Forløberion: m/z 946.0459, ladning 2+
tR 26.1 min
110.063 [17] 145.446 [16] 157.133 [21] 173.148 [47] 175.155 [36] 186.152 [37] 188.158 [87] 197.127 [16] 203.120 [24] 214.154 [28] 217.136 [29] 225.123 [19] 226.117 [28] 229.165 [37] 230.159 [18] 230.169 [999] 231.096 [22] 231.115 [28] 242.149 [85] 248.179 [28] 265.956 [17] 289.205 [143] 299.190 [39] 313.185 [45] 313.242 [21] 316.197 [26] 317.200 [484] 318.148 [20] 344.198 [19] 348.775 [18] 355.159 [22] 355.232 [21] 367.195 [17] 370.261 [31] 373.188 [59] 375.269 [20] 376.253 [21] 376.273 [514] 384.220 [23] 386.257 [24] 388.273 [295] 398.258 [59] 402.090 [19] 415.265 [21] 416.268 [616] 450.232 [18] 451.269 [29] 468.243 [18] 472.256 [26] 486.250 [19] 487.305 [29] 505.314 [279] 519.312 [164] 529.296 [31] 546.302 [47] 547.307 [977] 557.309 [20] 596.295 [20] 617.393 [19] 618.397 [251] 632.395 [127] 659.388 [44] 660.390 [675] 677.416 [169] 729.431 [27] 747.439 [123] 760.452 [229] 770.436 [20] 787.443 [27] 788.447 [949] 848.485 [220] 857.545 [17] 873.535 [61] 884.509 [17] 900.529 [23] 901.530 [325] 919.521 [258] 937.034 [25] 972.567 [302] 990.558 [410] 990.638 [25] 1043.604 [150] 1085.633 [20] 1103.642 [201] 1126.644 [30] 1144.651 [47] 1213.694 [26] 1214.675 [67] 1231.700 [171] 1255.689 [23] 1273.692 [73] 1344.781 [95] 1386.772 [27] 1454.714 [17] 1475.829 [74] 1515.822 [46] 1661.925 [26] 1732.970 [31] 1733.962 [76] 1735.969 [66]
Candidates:
  (+229.16)-SVMLQIAATELEK(+229.16): very strong, 99%
Mods: a TMT 6/10/11-plex tag on the N-terminus and a TMT 6/10/11-plex tag on K13 | Molecular formula: C78[13C]8H149N17[15N]2O25S | Precursor mass error: -6.8 ppm | Share of listed intensity explained: 87% | Observed mass: 1890.077 Da | Order not fixed by the main ion series: none
Assignments: 203.120 = internal-VM-CO, 214.154 = internal-LQ-CO, 230.169 = intact tag, 231.096 = internal-TE, 231.115 = internal-VM, 242.149 = internal-LQ, 289.205 = a1, 313.185 = internal-QIA, 317.200 = b1, 344.198 = internal-VML, 355.232 = internal-LQI, 373.188 = internal-MLQ, 376.273 = y1, 384.220 = internal-QIAA, 388.273 = a2, 398.258 = b2-H2O, 416.268 = b2, 472.256 = internal-VMLQ, 487.305 = y2-H2O, 505.314 = y2, 519.312 = a3, 529.296 = b3-H2O, 547.307 = b3, 618.397 = y3, 632.395 = a4, 660.390 = b4, 729.431 = y4-H2O, 747.439 = y4, 760.452 = a5, 770.436 = b5-H2O, 788.447 = b5, 848.485 = y5, 873.535 = a6, 884.509 = b6-NH3, 901.530 = b6, 919.521 = y6, 937.034 = precursor-H2O 2+, 972.567 = b7, 990.558 = y7, 1043.604 = b8, 1085.633 = y8-H2O, 1103.642 = y8, 1126.644 = b9-H2O, 1144.651 = b9, 1213.694 = y9-H2O, 1214.675 = y9-NH3, 1231.700 = y9, 1255.689 = b10-H2O, 1273.692 = b10, 1344.781 = y10, 1386.772 = b11, 1475.829 = y11, 1515.822 = b12

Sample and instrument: The digestion used trypsin. Frag. method: HCD.